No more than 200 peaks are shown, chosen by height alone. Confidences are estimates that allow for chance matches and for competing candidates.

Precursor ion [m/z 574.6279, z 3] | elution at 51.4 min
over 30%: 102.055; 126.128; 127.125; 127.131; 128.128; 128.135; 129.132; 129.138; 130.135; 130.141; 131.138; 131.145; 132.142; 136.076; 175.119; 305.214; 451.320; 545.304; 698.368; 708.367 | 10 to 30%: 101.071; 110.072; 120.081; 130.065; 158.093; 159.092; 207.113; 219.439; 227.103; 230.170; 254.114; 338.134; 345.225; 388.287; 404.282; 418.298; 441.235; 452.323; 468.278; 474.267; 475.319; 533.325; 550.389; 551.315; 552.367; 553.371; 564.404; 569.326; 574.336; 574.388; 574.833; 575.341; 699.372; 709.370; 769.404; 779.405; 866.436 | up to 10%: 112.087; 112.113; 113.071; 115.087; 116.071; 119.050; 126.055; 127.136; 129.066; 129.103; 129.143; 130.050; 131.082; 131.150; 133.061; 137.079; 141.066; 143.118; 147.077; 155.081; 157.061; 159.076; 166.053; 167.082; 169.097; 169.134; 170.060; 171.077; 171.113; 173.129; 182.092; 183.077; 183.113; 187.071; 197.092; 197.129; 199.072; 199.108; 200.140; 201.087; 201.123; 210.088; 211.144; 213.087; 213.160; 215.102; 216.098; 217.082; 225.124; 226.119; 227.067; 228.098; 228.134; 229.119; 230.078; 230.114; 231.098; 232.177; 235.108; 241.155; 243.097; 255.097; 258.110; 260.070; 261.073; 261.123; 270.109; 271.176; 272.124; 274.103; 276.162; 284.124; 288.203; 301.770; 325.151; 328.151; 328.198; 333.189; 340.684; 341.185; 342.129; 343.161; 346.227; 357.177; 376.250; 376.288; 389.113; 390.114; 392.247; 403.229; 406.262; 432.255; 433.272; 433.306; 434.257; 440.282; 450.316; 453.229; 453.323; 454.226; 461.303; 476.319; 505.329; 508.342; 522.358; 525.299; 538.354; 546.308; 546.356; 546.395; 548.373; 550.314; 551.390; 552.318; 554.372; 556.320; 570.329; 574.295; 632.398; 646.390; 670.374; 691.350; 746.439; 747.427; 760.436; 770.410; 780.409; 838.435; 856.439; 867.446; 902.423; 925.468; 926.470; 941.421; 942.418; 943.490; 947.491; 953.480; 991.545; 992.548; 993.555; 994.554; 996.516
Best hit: (tmtpro)-YTEASSAYAEGLR
Certainty: high, 99%
Modified residues: a TMTpro tag on the N-terminus
Mass error: +1.5 ppm
Matched intensity: 57%
Precursor neutral mass: 1720.862 Da
Fragment ions: 175.119 y1; 288.203 y2; 345.225 y3; 474.267 y4; 545.304 y5; 708.367 y6; 779.405 y7; 866.436 y8; 468.278 b1; 569.326 b2; 698.368 b3; 769.404 b4; 856.439 b5; 158.093 y1-NH3; 271.176 y2-NH3; 328.198 y3-NH3; 551.315 b2-H2O; 440.282 a1; 670.374 a3; 258.110 int(AEG); 102.055 E immonium; 112.087 R-NH3 immonium; 136.076 Y immonium; 305.214 whole tag; 126.128 reporter ion; 127.125 reporter ion; 127.131 reporter ion; 127.136 reporter ion; 128.128 reporter ion; 128.135 reporter ion; 129.132 reporter ion; 129.138 reporter ion; 129.143 reporter ion; 130.135 reporter ion; 130.141 reporter ion; 131.138 reporter ion; 131.145 reporter ion; 131.150 reporter ion; 132.142 reporter ion; 137.079 Y immonium isotope; 346.227 y3 isotope; 546.308 y5 isotope; 552.318 b2-H2O isotope; 570.329 b2 isotope; 699.372 b3 isotope; 709.370 y6 isotope; 770.410 b4 isotope; 780.409 y7 isotope; 867.446 y8 isotope

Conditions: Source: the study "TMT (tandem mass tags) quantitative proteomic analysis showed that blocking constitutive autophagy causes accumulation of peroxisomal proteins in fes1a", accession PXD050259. Material from Arabidopsis thaliana was analysed. Experimental condition: material: seedlings; medium: MS solid medium. The sample was digested using trypsin. MS/MS on Q Exactive HF, fragmentation by HCD.